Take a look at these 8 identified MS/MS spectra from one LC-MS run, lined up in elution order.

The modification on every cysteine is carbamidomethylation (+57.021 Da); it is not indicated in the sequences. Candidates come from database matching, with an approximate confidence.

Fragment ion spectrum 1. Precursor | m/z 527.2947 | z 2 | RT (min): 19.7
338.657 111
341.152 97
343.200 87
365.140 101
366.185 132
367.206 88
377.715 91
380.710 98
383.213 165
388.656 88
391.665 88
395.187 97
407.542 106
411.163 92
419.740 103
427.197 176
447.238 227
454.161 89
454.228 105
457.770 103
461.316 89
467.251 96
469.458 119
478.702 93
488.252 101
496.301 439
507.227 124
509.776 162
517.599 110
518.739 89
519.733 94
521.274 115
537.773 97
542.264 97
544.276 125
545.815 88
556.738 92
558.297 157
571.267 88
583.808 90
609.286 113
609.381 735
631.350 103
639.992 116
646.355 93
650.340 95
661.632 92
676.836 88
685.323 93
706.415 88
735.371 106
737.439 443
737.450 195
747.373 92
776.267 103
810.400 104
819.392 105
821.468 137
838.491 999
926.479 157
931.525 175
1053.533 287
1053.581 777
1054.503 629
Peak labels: [(366.185, "y3-NH3"), (383.213, "y3"), (419.740, "y7^2"), (427.197, "b4-H2O"), (496.301, "y4"), (558.297, "b5"), (609.381, "y5"), (737.439, "y6"), (821.468, "y7-NH3"), (838.491, "y7"), (1053.581, "parent")]
Interpretation: SQTQIIAHR [very strong]
Modifications: none; Error: +2.0 ppm; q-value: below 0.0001; Observed mass: 1052.575 Da

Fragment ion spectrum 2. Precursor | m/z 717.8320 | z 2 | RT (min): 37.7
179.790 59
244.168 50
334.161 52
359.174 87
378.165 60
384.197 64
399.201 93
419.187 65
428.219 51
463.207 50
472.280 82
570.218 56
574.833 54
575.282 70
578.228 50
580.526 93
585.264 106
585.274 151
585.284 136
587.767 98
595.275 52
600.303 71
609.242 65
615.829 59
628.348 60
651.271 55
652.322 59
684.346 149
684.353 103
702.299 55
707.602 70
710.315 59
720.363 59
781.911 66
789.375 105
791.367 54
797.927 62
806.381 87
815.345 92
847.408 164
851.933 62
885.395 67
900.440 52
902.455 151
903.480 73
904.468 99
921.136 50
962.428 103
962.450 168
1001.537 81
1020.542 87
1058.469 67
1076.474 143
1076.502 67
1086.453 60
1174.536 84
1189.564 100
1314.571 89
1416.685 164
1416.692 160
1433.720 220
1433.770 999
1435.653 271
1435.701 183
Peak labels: [(334.161, "y5-NH3^2"), (359.174, "b3"), (399.201, "y3"), (585.274, "y4"), (595.275, "y9^2"), (684.346, "y5"), (847.408, "y6"), (962.428, "y7"), (1058.469, "y8-H2O"), (1076.474, "y8"), (1189.564, "y9")]
Interpretation: MNINDYVWHDK [very strong]
Modifications: none; Error: +6.7 ppm; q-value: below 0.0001; Observed mass: 1433.649 Da

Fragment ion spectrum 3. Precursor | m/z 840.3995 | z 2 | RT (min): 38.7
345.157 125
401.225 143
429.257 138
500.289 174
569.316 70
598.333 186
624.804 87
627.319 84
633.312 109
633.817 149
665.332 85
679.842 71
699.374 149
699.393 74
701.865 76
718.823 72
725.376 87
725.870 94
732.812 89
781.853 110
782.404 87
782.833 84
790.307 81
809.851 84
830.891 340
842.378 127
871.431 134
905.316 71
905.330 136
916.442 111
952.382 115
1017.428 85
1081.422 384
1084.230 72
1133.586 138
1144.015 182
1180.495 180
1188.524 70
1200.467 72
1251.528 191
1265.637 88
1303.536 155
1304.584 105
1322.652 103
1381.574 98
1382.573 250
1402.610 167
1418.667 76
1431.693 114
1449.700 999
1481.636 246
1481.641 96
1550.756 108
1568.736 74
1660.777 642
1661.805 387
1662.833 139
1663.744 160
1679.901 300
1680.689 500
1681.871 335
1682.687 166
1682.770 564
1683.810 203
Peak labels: [(429.257, "b4"), (500.289, "b5"), (732.812, "y12-NH3^2"), (781.853, "y13-H2O^2"), (952.382, "y7"), (1017.428, "y8-CH4SO"), (1081.422, "y8"), (1180.495, "y9"), (1251.528, "y10"), (1382.573, "y11"), (1402.610, "b12-NH3"), (1481.641, "y12")]
Interpretation: VVVMAVEDM(+15.99)NEWNK [strong]
Modifications: oxidation on M9; Error: +8.9 ppm; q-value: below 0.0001; Observed mass: 1678.784 Da

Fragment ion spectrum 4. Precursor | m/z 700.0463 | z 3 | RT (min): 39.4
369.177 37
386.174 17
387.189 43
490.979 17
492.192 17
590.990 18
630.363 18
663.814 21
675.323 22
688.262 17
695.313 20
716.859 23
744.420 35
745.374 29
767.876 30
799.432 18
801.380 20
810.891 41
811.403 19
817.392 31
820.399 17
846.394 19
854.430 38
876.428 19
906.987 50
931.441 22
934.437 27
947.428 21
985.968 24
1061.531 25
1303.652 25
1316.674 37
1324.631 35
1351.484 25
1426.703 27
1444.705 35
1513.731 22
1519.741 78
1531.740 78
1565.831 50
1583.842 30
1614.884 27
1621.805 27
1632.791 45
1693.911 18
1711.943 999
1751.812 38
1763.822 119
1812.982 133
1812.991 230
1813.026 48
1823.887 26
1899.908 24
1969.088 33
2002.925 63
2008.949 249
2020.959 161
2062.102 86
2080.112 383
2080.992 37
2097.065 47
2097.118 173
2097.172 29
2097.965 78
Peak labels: [(369.177, "b4-H2O"), (387.189, "b4"), (799.432, "y13-NH3^2"), (906.987, "y15^2"), (1614.884, "y13"), (1693.911, "y14-H2O"), (1711.943, "y14"), (1812.982, "y15"), (1823.887, "b16"), (1969.088, "y17")]
Interpretation: EGVTPQDIVDKYHEVIKK [strong]
Modifications: none; Error: +3.1 ppm; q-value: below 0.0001; Observed mass: 2097.117 Da

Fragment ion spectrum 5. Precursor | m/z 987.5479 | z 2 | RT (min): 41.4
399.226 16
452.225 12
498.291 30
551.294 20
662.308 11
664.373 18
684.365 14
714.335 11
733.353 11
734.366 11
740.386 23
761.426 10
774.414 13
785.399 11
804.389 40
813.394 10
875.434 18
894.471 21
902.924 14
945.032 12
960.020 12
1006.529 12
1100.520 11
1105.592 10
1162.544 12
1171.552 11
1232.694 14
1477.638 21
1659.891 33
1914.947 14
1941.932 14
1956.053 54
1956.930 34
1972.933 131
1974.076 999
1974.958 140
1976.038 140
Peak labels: [(452.225, "y3"), (498.291, "b5"), (551.294, "y4"), (664.373, "y5"), (774.414, "y13^2"), (1006.529, "y8"), (1105.592, "y9")]
Interpretation: AIELAQDKVDNIIVYNR [strong]
Modifications: none; Error: +11.7 ppm; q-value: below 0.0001; Observed mass: 1973.081 Da

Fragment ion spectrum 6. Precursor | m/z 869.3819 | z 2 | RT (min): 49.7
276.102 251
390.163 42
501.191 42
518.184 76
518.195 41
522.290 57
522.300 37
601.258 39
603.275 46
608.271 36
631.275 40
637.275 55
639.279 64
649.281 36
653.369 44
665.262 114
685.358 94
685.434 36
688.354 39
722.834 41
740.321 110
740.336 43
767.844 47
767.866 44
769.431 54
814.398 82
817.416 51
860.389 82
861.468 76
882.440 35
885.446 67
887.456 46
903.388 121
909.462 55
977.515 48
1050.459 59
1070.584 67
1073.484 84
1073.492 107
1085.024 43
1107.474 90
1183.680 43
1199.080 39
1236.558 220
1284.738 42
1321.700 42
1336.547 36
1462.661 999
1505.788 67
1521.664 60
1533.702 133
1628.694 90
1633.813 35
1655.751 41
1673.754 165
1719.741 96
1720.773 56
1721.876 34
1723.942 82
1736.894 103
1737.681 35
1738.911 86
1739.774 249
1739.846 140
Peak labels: [(518.184, "b4"), (603.275, "a5"), (631.275, "b5"), (639.279, "y5"), (740.321, "y6"), (903.388, "y7"), (1050.459, "y8"), (1107.474, "y9"), (1521.664, "y12")]
Interpretation: TDWDLGFYTGEDYR [strong]
Modifications: none; Error: +10.0 ppm; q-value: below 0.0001; Observed mass: 1736.749 Da

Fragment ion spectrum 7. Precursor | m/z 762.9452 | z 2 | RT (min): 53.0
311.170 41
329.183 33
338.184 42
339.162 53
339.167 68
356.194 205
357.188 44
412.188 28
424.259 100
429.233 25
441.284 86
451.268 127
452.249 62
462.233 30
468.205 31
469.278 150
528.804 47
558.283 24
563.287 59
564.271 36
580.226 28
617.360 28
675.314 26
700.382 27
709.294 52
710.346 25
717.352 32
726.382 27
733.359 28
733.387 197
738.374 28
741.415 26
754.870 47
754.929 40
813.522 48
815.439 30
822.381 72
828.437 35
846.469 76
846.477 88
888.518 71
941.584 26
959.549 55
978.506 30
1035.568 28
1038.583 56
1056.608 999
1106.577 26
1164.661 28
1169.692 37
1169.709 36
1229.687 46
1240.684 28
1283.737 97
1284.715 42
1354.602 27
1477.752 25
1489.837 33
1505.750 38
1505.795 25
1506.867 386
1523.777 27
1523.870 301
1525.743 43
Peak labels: [(329.183, "int. GLTG"), (338.184, "b3-H2O"), (339.167, "b3-NH3"), (356.194, "b3"), (441.284, "a4"), (451.268, "b4-H2O"), (452.249, "b4-NH3"), (462.233, "y5"), (469.278, "b4"), (528.804, "y11^2"), (733.387, "y8"), (846.469, "y9"), (959.549, "y10"), (1056.608, "y11"), (1169.692, "y12"), (1283.737, "y13")]
Interpretation: QINIPIIGLTGSNGK [very strong]
Modifications: none; Error: +5.7 ppm; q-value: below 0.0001; Observed mass: 1523.876 Da

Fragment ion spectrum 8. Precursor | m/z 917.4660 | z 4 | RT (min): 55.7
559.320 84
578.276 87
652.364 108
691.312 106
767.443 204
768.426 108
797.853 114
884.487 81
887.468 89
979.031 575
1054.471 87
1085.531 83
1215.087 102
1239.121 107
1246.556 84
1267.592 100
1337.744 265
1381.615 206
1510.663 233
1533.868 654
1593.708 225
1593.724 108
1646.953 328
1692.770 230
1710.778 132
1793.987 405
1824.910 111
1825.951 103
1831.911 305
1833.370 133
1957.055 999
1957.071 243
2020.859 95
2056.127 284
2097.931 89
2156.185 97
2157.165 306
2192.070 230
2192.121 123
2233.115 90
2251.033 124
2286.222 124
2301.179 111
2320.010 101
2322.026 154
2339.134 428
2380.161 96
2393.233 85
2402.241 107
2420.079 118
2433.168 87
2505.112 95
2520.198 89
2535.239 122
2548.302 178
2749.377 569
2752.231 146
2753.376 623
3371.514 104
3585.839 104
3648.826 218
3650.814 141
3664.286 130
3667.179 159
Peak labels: [(691.312, "b12^2"), (767.443, "y15^2"), (797.853, "b14-NH3^2"), (884.487, "y9"), (979.031, "y18^2"), (1337.744, "y13"), (1381.615, "b12"), (1510.663, "b13"), (1533.868, "y15"), (1593.708, "b14-H2O"), (1646.953, "y16"), (1692.770, "b15-H2O"), (1710.778, "b15"), (1793.987, "y17"), (1957.055, "y18"), (2020.859, "b17"), (2056.127, "y19"), (2157.165, "y20"), (2286.222, "y21"), (2548.302, "y23")]
Interpretation: FGQHLNAYTSFDETVYM(+15.99)LPVPLDKPGNLDAGLK [strong]
Modifications: oxidation on M17; Error: +7.4 ppm; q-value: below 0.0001; Observed mass: 3665.835 Da

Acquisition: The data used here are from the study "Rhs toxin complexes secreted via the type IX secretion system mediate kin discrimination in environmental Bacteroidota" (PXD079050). Taxonomy: Chryseobacterium nematophagum. Sample details: material: culture supernatant (secreted proteins); time: overnight culture; extract: TCA precipitation. The digestion used trypsin. The mass spectrometer was timsTOF HT.